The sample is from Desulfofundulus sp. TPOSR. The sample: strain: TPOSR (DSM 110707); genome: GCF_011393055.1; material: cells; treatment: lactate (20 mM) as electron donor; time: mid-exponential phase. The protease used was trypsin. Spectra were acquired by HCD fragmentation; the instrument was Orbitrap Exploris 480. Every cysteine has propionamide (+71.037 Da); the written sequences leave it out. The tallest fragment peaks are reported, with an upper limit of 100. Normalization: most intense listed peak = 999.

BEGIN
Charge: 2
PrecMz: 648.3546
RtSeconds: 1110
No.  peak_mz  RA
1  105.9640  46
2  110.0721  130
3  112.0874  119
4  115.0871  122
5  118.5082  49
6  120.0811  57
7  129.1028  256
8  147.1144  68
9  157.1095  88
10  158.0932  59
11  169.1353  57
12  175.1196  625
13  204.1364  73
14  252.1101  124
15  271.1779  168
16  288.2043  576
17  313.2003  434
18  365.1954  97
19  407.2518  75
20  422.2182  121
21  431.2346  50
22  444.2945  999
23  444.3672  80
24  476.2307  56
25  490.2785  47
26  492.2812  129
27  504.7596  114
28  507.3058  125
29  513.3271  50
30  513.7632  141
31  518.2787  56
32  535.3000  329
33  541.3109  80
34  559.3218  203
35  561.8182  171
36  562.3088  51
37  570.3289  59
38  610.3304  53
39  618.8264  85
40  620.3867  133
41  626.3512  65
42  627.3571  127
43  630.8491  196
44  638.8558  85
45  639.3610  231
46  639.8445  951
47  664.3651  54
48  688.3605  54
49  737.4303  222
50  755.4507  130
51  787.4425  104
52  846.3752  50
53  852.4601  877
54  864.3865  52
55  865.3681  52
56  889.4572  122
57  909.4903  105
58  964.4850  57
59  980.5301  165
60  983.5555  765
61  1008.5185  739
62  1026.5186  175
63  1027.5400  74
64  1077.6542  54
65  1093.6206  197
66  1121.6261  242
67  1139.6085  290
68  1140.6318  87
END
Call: RLHWANTELR
ID confidence: secure, 99%
Calculated monoisotopic mass: 1294.6895 Da | Precursor mass error: +4.0 ppm | Bonds covered: 6 of 9 | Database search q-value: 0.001 | Measured neutral mass: 1294.695 Da | Order taken from the database: W4-A5, N6-E8
Explained peaks: 110.0721 = Imm-H; 112.0874 = Imm-R-NH3; 157.1095 = y1-H2O; 158.0932 = y1-NH3; 175.1196 = y1; 271.1779 = y2-NH3; 288.2043 = y2; 407.2518 = b3; 431.2346 = b7-H2O++; 504.7596 = b8++; 513.7632 = y8++; 639.3610 = precursor-H2O++; 639.8445 = precursor-NH3++; 664.3651 = b5; 889.4572 = y7; 1008.5185 = b8; 1026.5186 = y8; 1139.6085 = y9